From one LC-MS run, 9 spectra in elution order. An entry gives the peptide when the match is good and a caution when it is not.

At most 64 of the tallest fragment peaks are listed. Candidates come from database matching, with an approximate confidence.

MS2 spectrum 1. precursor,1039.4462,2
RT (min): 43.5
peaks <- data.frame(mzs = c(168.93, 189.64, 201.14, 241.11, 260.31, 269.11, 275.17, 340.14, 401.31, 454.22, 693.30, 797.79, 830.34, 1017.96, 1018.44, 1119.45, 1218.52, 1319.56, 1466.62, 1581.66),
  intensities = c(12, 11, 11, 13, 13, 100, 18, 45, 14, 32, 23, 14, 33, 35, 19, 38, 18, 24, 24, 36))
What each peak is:
269.11 b2
340.14 b3
1119.45 y10
1581.66 y14
830.34 y7
1466.62 y13
1319.56 y12
693.30 y6
275.17 y2
1218.52 y11
241.11 a2
Top hit: MHARDFTVSAMHGDMDQK with an M+1 precursor (prob. 0.90)
Calculated mass: 2075.8975 Da; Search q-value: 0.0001; Residues the ladder does not order: M1-H2, S9-M11, G13-D16, Q17-K18

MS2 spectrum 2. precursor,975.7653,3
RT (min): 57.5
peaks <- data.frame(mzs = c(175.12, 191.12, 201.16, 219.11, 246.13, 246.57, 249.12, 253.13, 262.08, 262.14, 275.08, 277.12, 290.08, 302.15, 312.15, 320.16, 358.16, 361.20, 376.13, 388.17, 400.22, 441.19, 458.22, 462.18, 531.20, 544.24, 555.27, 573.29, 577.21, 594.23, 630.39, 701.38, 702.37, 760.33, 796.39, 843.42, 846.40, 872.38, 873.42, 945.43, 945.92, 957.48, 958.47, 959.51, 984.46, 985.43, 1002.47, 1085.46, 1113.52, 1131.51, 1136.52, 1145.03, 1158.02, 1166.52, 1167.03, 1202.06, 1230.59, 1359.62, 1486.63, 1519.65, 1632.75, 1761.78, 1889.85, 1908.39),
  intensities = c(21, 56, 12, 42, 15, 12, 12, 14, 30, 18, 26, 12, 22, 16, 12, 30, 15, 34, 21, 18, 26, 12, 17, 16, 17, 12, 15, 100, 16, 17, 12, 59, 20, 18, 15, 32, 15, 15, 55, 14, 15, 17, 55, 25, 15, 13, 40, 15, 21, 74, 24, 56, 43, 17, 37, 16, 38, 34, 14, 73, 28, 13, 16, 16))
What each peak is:
573.29 y5
1131.51 y10
1519.65 y13
701.38 y6
191.12 a2
873.42 y8
1158.02 y20-NH3 2+
219.11 b2
1002.47 y9
1230.59 y11
1359.62 y12
361.20 y3
262.08 internal TC(cam)
320.16 b3
1632.75 y14
275.08 internal C(cam)N
290.08 internal C(cam)E
376.13 internal TC(cam)N
1113.52 y10-H2O
262.14 y2
760.33 y13 2+
594.23 b5
1166.52 y20 2+
458.22 y4-H2O
1889.85 y16
577.21 b5-NH3
302.15 b3-H2O
462.18 b4-H2O
872.38 y15-NH3 2+
984.46 y9-H2O
358.16 internal EVE
555.27 y5-H2O
945.43 y16 2+
985.43 y9-NH3
312.15 internal PDV
Top hit: FATC(cam)NPSTR(cit)EQIC(cam)EVEEGDKPDVDK (prob. 0.99)
Calculated mass: 2924.2804 Da; Error: -2.2 ppm; Residues the ladder does not order: F1-A2, C4-N5, P6-R9, E10-Q11, G18-D19, P21-D22, D24-K25

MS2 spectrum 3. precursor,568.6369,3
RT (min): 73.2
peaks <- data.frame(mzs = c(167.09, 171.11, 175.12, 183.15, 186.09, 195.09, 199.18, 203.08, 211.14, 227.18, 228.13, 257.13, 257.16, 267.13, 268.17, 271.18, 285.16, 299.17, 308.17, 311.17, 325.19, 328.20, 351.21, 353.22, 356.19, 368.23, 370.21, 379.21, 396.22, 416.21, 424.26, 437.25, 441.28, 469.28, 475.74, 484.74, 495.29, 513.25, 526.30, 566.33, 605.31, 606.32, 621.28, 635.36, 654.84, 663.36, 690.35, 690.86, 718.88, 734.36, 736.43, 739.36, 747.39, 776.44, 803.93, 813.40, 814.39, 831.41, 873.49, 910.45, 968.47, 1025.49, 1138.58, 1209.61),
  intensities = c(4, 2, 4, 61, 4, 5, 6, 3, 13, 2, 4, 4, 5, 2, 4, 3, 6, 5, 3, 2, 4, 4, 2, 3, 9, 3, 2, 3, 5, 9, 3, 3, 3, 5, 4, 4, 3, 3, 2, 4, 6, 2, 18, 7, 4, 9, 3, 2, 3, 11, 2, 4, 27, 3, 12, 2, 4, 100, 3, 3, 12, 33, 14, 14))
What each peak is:
831.41 y8
183.15 a2
1025.49 y10
747.39 y16 2+
621.28 y6
1209.61 y12
1138.58 y11
211.14 b2
968.47 y9
803.93 y17 2+
734.36 y7
416.21 y8 2+
605.31 y12 2+
285.16 internal GGAV
195.09 internal GH
299.17 internal LGGA
396.22 b5
268.17 b3
175.12 y1
186.09 internal GGA
484.74 y9 2+
814.39 y8-NH3
228.13 internal LGG
325.19 b4
167.09 internal GH-CO
475.74 y9-H2O 2+
566.33 b7
654.84 y13 2+
718.88 y15 2+
379.21 internal ALGH
368.23 a5
873.49 b10
308.17 internal LGH
513.25 y10 2+
437.25 b10 2+
495.29 b6
736.43 b9
813.40 y8-H2O
171.11 internal LG
Top hit: PLGGAVALGHPLGC(cam)TGAR (prob. 0.99)
Calculated mass: 1702.8937 Da; Error: -2.8 ppm; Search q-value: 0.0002; Specificity: one end was not made by the enzyme; Residues the ladder does not order: G13-A17

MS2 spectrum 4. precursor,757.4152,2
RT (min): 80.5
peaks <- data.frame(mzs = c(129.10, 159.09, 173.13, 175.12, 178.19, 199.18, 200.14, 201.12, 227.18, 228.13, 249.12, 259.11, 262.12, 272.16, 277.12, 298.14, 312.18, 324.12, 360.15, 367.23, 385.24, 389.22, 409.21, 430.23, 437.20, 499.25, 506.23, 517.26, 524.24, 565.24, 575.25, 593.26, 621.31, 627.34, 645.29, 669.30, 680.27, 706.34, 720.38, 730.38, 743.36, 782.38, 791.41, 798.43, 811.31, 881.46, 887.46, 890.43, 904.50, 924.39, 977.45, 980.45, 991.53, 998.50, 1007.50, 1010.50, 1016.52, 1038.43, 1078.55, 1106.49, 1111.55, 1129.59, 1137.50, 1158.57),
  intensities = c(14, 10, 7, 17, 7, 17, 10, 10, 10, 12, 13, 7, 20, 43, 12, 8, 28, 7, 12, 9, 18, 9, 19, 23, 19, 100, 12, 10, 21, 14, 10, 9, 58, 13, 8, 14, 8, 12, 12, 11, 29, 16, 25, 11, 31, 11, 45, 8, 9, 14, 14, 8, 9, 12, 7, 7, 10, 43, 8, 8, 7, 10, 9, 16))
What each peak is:
499.25 y5
887.46 y8
272.16 b3
385.24 b4
627.34 y6
998.50 y9-H2O
1129.59 y10
1016.52 y9
367.23 b4-H2O
389.22 internal PYK
Top hit: SALLLEPYKPPSAQ (prob. 0.90)
Calculated mass: 1512.8188 Da; Error: -1.9 ppm; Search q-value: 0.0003; Specificity: one end was not made by the enzyme; Residues the ladder does not order: S1-L3, P7-Y8, P10-Q14

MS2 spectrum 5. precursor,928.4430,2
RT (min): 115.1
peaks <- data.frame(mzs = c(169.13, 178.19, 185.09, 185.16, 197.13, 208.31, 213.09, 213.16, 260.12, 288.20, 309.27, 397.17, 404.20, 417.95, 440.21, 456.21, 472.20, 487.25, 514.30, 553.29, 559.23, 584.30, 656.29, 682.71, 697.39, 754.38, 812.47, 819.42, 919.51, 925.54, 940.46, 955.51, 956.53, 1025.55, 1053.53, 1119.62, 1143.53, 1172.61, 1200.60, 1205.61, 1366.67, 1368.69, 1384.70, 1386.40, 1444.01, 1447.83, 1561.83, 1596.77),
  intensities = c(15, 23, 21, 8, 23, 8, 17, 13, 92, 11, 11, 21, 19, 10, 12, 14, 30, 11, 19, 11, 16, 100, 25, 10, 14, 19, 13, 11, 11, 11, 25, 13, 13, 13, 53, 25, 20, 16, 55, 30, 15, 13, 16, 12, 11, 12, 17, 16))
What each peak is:
260.12 y3
1200.60 b10
1053.53 b9
472.20 y5
656.29 y7
940.46 b8
754.38 b6
1384.70 b12
1172.61 a10
1596.77 b14
559.23 y6
1366.67 b12-H2O
1025.55 a9
487.25 internal ELFP
Top hit: FLLDHQGELFPSPDPSG (prob. 0.90)
Calculated mass: 1854.8788 Da; Error: -4.0 ppm; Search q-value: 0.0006; Specificity: one end was not made by the enzyme; Residues the ladder does not order: F1-Q6, G7-E8, P13-D14, P15-G17

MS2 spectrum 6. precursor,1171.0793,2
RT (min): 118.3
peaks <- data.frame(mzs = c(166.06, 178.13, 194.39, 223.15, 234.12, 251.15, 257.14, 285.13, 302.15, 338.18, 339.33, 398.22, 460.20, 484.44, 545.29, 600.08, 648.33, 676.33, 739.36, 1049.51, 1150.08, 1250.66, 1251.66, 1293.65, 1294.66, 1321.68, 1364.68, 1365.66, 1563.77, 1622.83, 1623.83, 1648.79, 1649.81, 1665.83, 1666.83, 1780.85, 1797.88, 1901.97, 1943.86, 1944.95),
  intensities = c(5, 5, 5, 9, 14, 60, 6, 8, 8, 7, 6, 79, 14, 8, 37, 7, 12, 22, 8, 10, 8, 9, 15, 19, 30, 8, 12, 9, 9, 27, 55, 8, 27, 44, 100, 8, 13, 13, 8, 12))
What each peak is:
398.22 b3
251.15 b2
1665.83 y15
545.29 b4
1294.66 y11 isotope
676.33 b5
1293.65 y11
648.33 a5
1364.68 y12
223.15 a2
1648.79 y15-NH3
302.15 internal PGF
338.18 y2
Top hit: LHFFMPGFAPLTSR(cit)GSQQYR (prob. 0.80); or LHFFMPGFAPLTSRGSQQ(deam)YR (prob. 0.05); or something unlisted (prob. 0.15)
The fragments leave the site open.

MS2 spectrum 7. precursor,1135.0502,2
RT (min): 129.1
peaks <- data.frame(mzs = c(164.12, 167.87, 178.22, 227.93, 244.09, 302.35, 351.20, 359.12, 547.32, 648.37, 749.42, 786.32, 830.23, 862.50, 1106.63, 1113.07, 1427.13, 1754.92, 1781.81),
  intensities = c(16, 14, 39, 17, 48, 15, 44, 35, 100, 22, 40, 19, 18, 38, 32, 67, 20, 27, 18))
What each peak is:
547.32 y5
244.09 b2
351.20 y3
749.42 y7
862.50 y8
359.12 b3
648.37 y6
Top hit: NEDLN(deam)AEDVYSRLTTPVFGK (prob. 0.90)
Calculated mass: 2268.0910 Da; Error: -2.3 ppm; Residues the ladder does not order: N1-E2, L4-R12, P16-V17, F18-K20

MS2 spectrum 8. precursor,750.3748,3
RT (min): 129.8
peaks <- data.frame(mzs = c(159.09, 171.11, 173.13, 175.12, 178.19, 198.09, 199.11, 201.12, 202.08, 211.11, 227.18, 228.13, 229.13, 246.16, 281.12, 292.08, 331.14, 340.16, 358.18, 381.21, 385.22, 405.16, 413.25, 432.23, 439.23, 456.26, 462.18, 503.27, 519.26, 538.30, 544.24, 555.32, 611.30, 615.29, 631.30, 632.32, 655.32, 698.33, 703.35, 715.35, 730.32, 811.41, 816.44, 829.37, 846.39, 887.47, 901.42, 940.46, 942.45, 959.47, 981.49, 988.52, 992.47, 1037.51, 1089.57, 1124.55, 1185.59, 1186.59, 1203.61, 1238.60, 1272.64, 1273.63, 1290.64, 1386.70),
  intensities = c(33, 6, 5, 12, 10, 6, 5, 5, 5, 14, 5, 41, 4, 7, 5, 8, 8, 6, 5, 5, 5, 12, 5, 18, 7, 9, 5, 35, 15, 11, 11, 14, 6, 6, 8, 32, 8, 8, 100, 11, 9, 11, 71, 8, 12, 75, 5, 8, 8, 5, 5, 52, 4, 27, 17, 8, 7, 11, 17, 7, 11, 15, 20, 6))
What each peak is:
703.35 y6
887.47 y8
816.44 y7
988.52 y9
228.13 b2
503.27 y4
159.09 Imm-W
632.32 y5
1290.64 y12
432.23 y3
1203.61 y11
1089.57 y10
1273.63 y12-H2O isotope
555.32 b5
211.11 b2-NH3
846.39 b7
175.12 y1
405.16 internal C(cam)ML
715.35 b6
1272.64 y12-H2O
538.30 b5-NH3
1186.59 y11-NH3
456.26 b4
631.30 b11 2+
292.08 internal C(cam)M
942.45 b8-NH3
829.37 b7-NH3
331.14 internal AVC(cam)
698.33 b6-NH3
1185.59 y11-H2O
439.23 b4-NH3
246.16 y2
615.29 y5-NH3
171.11 internal AV
1386.70 y13-NH3
959.47 b8
202.08 internal SN
462.18 internal AVC(cam)M
385.22 b3
358.18 b6 2+
Top hit: VQR(cit)AVC(cam)MLSNTTAIAEAWAR (prob. 0.90)
Calculated mass: 2248.1093 Da; Error: -3.0 ppm; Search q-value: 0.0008; Residues the ladder does not order: V1-Q2

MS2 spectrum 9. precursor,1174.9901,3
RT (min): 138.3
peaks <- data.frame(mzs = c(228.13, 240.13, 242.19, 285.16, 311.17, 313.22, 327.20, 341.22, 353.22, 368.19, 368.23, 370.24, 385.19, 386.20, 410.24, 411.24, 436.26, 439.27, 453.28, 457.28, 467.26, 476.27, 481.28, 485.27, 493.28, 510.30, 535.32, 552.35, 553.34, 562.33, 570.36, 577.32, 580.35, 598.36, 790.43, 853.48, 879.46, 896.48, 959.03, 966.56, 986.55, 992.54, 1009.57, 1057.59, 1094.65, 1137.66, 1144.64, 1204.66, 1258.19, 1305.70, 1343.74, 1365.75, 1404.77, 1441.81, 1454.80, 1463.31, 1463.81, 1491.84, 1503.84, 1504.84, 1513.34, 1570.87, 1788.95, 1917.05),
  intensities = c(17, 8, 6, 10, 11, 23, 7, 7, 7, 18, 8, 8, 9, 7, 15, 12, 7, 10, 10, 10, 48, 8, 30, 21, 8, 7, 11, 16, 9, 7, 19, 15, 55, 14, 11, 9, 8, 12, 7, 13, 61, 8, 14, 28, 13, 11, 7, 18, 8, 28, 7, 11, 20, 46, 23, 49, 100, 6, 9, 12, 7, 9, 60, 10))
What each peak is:
1463.81 y28 2+ isotope
986.55 y9
1788.95 y17
580.35 b7-H2O
1463.31 y28 2+
481.28 b6-H2O
1057.59 y10
1305.70 y12
1454.80 y28-NH3 2+
313.22 a4
1404.77 y13
570.36 a7
368.19 internal R(cit)VE-H2O
1204.66 y11
228.13 b3
577.32 y5
410.24 internal PVNV
598.36 b7
411.24 internal PVGR(cit)
1504.84 y14 isotope
790.43 y7
311.17 internal PVN
1917.05 y18
285.16 internal GGIG
385.19 internal PGMV
1503.84 y14
1258.19 y24 2+
476.27 y4
341.22 b4
959.03 y18 2+
353.22 internal VPVG
386.20 internal R(cit)VE
510.30 internal PVGR(cit)V
242.19 internal LK
Top hit: IGGIGTVPVGR(cit)VETGVLKPGMVVTFAPVNVTTEVK (prob. 0.40); or something unlisted (prob. 0.60)

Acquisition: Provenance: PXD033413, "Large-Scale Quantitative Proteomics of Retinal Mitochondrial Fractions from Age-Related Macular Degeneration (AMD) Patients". Species sampled: Homo sapiens. The sample: material: retinal pigment epithelium, organelle-enriched fraction; clinical group: no AMD (Minnesota Grading System stage 1). Proteins were digested with trypsin. MS used: Orbitrap Fusion Lumos.